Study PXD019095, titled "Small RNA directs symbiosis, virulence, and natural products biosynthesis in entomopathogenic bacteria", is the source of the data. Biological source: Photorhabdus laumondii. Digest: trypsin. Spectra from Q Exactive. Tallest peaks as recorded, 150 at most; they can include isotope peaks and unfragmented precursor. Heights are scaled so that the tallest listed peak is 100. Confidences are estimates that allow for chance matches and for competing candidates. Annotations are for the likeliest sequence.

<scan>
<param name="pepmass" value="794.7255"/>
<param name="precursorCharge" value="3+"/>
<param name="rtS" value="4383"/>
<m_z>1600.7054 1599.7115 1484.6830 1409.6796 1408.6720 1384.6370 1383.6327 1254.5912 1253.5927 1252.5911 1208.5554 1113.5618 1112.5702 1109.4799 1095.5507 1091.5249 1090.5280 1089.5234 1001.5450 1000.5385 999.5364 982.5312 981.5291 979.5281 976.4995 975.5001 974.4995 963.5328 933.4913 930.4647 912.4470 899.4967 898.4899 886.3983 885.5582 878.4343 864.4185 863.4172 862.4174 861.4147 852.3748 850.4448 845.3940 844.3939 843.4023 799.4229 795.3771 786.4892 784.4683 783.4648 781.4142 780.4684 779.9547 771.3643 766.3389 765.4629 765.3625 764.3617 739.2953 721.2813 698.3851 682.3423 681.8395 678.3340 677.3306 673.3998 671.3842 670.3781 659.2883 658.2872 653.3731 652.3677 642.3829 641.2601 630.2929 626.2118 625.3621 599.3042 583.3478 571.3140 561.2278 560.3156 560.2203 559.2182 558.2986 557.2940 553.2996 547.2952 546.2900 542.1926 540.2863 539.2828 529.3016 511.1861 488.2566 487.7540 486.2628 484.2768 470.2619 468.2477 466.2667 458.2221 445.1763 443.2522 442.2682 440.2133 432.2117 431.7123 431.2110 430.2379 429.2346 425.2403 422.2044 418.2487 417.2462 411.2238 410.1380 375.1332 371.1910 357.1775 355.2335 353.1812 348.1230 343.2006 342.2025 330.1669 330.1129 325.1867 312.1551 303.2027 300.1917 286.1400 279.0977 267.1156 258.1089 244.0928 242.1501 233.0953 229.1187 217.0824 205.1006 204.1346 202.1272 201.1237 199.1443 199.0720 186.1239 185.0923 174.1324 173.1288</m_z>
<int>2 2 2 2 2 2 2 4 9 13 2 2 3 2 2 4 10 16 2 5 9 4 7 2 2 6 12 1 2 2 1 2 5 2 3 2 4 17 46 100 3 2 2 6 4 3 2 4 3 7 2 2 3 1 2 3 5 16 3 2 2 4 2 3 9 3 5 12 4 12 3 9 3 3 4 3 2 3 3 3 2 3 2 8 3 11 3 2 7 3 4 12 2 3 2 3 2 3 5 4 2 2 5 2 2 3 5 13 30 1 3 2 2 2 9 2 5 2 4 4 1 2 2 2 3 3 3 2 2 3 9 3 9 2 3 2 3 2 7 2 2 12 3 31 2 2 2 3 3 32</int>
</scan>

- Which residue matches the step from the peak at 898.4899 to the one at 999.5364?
  The observed gap, 101.0465, agrees with the residue mass of threonine (T), 101.0477.

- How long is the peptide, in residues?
  A total of 22 residues.

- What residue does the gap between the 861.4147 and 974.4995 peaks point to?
  The residue matching the gap of 113.0848 is leucine or isoleucine (L/I), residue mass 113.0841.

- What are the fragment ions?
  * 204.1346 = y2 +GK
* 303.2027 = y3 +V
* 417.2462 = y4 +N
* 546.2900 = y5 +E
* 677.3306 = y6 +M
* 764.3617 = y7 +S
* 861.4147 = y8 +P
* 431.2110 = y8^2+
* 974.4995 = y9 +L
* 487.7540 = y9^2+
* 1089.5234 = y10 +D
* 1252.5911 = y11 +Y
* 1383.6327 = y12 +M
* 1484.6830 = y13 +T
* 1599.7115 = y14 +D
* 201.1237 = b2 +SI
* 300.1917 = b3 +V
* 429.2346 = b4 +E
* 557.2940 = b6 +GA
* 670.3781 = b7 +L
* 783.4648 = b8 +L
* 898.4899 = b9 +D
* 999.5364 = b10 +T
* 1408.6720 = b13 +MYD
* 186.1239 = y2-H2O
* 330.1669 = y6-H2O^2+
* 843.4023 = y8-H2O
* 844.3939 = y8-NH3
* 422.2044 = y8-H2O^2+
* 411.2238 = b4-H2O
* 468.2477 = b5-H2O
* 539.2828 = b6-H2O
* 652.3677 = b7-H2O
* 981.5291 = b10-H2O
* 1112.5702 = b11-H2O
* 173.1288 = a2
* 529.3016 = a6
* 642.3829 = a7
* 185.0923 = int. PS
* 199.0720 = int. DT-H2O
* 205.1006 = int. TM-CO
* 217.0824 = int. DT
* 229.1187 = int. VE
* 233.0953 = int. TM
* 242.1501 = int. GAL
* 244.0928 = int. EN
* 258.1089 = int. EGA
* 279.0977 = int. YD
* 286.1400 = int. VEG
* 330.1129 = int. DTM-H2O
* 342.2025 = int. IVE
* 348.1230 = int. DTM
* 355.2335 = int. GALL
* 357.1775 = int. VEGA
* 371.1910 = int. EGAL
* 375.1332 = int. MEN
* 410.1380 = int. MYD
* 443.2522 = int. LLDT
* 445.1763 = int. PSME
* 511.1861 = int. DTMY
* 559.2182 = int. PSMEN
* 658.2872 = int. PSMENV
* 174.1324 = a2 iso1
* 202.1272 = b2 iso1
* 418.2487 = y4 iso1
* 430.2379 = b4 iso1
* 431.7123 = y8^2+ iso1
* 432.2117 = y8^2+ iso2
* 488.2566 = y9^2+ iso1
* 540.2863 = b6-H2O iso1
* 547.2952 = y5 iso1
* 558.2986 = b6 iso1
* 560.2203 = int. PSMEN iso1
* 653.3731 = b7-H2O iso1
* 659.2883 = int. PSMENV iso1
* 671.3842 = b7 iso1
* 678.3340 = y6 iso1
* 765.3625 = y7 iso1
* 784.4683 = b8 iso1
* 845.3940 = y8-NH3 iso1
* 862.4174 = y8 iso1
* 863.4172 = y8 iso2
* 864.4185 = y8 iso3
* 899.4967 = b9 iso1
* 975.5001 = y9 iso1
* 976.4995 = y9 iso2
* 982.5312 = b10-H2O iso1
* 1000.5385 = b10 iso1
* 1001.5450 = b10 iso2
* 1090.5280 = y10 iso1
* 1091.5249 = y10 iso2
* 1113.5618 = b11-H2O iso1
* 1253.5927 = y11 iso1
* 1254.5912 = y11 iso2
* 1384.6370 = y12 iso1
* 1409.6796 = b13 iso1
* 1600.7054 = y14 iso1

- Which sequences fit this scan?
  SIVEGALLDTMYDLPSMENVGK
Certainty: 0.99
Not ruled out: n/a